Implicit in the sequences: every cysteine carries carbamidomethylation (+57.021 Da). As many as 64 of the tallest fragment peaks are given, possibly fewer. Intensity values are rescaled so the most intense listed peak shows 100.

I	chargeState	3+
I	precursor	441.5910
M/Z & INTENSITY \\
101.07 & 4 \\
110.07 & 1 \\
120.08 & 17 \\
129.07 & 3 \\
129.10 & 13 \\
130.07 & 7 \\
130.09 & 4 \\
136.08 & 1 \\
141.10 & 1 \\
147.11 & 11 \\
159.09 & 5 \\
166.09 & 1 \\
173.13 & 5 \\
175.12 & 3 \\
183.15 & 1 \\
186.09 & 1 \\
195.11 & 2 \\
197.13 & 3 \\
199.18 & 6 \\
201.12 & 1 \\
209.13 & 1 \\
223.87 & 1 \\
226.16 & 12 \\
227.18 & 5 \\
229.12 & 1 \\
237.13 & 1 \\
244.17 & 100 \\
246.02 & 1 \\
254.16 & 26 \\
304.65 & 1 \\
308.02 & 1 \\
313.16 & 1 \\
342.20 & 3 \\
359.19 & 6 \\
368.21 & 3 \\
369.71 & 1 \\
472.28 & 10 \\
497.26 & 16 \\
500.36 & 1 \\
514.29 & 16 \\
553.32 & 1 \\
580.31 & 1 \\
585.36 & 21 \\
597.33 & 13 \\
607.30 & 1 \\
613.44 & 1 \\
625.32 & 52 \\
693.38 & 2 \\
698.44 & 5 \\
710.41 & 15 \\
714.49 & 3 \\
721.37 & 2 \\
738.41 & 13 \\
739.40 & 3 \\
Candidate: RPWGQILLDPK, probability 0.99
Mods: none
Molecular formula: C62H99N17O15
Mass error: +0.4 ppm
Explained intensity: 81%
Neutral mass: 1321.751 Da
Residues whose order the peaks leave open: R1-P2, W3-G4
Identified fragments:
* 101.07 = imm. Q
* 129.10 = y1-H2O
* 130.09 = y1-NH3
* 147.11 = y1
* 159.09 = imm. W
* 186.09 = internal GQ
* 199.18 = internal IL-CO
* 201.12 = internal LD-CO
* 226.16 = y2-H2O
* 227.18 = internal IL
* 229.12 = internal LD
* 237.13 = b2-NH3
* 244.17 = y2
* 254.16 = b2
* 304.65 = b5-NH3++
* 313.16 = b5++
* 342.20 = internal LLD
* 359.19 = y3
* 369.71 = b6++
* 472.28 = y4
* 497.26 = b4
* 585.36 = y5
* 597.33 = a5
* 625.32 = b5
* 698.44 = y6
* 710.41 = a6
* 721.37 = b6-NH3
* 738.41 = b6

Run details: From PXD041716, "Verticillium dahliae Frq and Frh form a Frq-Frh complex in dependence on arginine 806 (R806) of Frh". The sample material stems from Verticillium dahliae JR2. The sample: strain: JR2; material: mycelium; medium: simulated xylem medium; time: 2 days; extract: GFP pull-down eluate. Proteins were proteolysed with trypsin. Spectra from Q Exactive HF. The peak lists were processed by MaxQuant, which moves fragments of known charge to their 1+ m/z.